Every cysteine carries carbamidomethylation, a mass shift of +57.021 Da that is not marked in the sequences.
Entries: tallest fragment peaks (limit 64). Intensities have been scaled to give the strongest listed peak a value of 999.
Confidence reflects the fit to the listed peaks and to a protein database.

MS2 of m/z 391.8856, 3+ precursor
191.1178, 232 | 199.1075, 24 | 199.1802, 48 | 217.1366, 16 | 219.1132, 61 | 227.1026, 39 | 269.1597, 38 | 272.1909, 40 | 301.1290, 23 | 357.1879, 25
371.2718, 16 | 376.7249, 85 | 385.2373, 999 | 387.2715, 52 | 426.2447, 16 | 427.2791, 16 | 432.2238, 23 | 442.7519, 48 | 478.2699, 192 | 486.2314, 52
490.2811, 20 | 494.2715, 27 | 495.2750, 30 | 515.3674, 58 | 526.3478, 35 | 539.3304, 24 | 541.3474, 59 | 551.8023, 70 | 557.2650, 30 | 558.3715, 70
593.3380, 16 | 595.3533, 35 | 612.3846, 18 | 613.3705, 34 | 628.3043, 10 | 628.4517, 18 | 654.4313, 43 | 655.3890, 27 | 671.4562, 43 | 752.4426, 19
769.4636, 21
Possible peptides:
#1 AFADPEVLRR - 0.99
Mass error: +4.1 ppm
Backbone bonds with an ion: 5 of 9
Precursor neutral mass: 1172.635 Da
Residues the ladder does not order: P5-E6, V7-R10
Annotated peaks:
| m/z | ion |
|---|---|
| 191.1178 | a2 |
| 199.1075 | int. PE-CO |
| 219.1132 | b2 |
| 227.1026 | int. PE |
| 272.1909 | y4^2 |
| 376.7249 | y6-NH3^2 |
| 385.2373 | y6^2 |
| 427.2791 | y3-NH3 |
| 442.7519 | y7^2 |
| 478.2699 | y8^2 |
| 526.3478 | y4-NH3 |
| 551.8023 | y9^2 |
| 595.3533 | int. PEVLR |
| 655.3890 | y5-NH3 |
| 752.4426 | y6-NH3 |
| 769.4636 | y6 |

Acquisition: The biological source of the sample is Homo sapiens. Digested with trypsin. The fragments were produced by HCD.